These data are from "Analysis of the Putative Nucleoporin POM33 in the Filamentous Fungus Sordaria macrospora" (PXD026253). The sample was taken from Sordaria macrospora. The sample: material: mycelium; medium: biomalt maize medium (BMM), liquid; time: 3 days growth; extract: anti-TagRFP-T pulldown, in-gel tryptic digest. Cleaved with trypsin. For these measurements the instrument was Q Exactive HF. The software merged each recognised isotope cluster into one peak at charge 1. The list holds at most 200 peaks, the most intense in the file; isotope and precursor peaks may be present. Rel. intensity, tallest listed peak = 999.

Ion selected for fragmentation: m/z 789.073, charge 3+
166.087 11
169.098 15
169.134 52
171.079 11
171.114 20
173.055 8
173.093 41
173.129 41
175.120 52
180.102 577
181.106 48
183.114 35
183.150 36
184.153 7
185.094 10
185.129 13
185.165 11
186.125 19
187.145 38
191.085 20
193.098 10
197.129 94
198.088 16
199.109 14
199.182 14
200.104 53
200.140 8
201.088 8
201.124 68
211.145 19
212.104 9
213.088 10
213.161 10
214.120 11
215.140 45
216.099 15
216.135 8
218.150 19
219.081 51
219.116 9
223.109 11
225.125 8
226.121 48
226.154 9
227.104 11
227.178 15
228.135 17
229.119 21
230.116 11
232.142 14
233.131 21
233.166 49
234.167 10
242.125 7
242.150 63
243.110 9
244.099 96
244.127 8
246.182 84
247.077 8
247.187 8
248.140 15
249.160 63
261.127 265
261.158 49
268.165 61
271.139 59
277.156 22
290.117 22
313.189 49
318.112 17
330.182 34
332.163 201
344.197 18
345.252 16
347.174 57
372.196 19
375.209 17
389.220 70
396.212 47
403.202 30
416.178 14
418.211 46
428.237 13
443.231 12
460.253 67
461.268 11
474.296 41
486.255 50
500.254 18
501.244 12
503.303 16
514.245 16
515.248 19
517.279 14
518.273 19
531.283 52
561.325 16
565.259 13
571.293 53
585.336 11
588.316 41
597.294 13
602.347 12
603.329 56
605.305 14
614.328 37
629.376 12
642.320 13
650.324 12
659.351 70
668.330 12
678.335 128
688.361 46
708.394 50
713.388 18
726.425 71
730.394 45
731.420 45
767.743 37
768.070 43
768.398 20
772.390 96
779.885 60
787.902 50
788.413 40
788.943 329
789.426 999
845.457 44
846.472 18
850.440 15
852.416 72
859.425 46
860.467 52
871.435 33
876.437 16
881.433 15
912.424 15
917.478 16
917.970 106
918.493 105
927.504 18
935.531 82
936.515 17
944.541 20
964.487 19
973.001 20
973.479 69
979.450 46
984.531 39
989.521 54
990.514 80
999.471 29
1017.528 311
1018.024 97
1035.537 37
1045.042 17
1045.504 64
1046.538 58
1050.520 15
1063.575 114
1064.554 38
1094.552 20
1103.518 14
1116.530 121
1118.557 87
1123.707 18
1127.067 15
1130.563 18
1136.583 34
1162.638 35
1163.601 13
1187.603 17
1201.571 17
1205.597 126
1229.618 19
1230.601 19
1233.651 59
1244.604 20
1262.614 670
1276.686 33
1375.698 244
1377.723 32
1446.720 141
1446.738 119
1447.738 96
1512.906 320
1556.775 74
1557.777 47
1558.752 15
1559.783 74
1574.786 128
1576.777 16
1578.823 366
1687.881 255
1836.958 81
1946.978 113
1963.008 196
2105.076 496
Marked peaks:
* 171.114 = internal LG
* 173.129 = y3²⁺
* 185.129 = internal AL
* 191.085 = internal M(ox)A-CO
* 197.129 = b2-CH4SO
* 200.104 = internal AQ
* 201.124 = internal EV-CO
* 219.081 = internal M(ox)A
* 229.119 = internal EV
* 233.131 = a2
* 242.150 = internal LQ
* 246.182 = y2
* 247.187 = y2 isotope
* 261.127 = b2
* 268.165 = b3-CH4SO
* 271.139 = internal AAQ
* 290.117 = internal M(ox)AA
* 313.189 = internal LQA
* 332.163 = b3
* 345.252 = y3
* 347.174 = internal AQF
* 375.209 = a4
* 389.220 = internal QFL
* 403.202 = b4
* 418.211 = internal AAQF
* 460.253 = internal AQFL
* 474.296 = y4
* 486.255 = y8-H2O²⁺
* 517.279 = internal QFLQ
* 585.336 = y5-H2O
* 603.329 = y5
* 614.328 = b6-CH4SO
* 678.335 = b6
* 688.361 = y12²⁺
* 731.420 = y6
* 767.743 = p-CH4SO³⁺
* 768.070 = p-CH4SO³⁺ isotope
* 768.398 = p-CH4SO³⁺ 2nd isotope
* 860.467 = y7
* 917.970 = y16²⁺
* 973.001 = y17-H2O²⁺
* 973.479 = b9-NH3
* 989.521 = y8
* 990.514 = b9
* 1017.528 = y18²⁺
* 1018.024 = y18²⁺ isotope
* 1118.557 = y9
* 1187.603 = y10-H2O
* 1205.597 = y10
* 1229.618 = b12-H2O
* 1230.601 = b12-NH3
* 1244.604 = y11-H2O
* 1262.614 = y11
* 1375.698 = y12
* 1446.738 = y13
* 1447.738 = y13 isotope
* 1556.775 = y14-H2O
* 1557.777 = y14-H2O isotope
* 1574.786 = y14
* 1687.881 = y15
* 1963.008 = y17
* 2105.076 = y19
Candidates, best first: {"LM(ox)AAQFLQALGSEEEKEEVVK": "99%"}
Mods: oxidation on M2
Calculated mass: 2364.1883 Da
Explained intensity: 45%
Bonds covered: 18 of 20
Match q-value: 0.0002
Protein: Methyltransferase domain-containing protein (SMACR_01627, A0A8S9A0M5)
Precursor neutral mass: 2364.197 Da
Order not fixed by the main ion series: L1-M2, V20-K21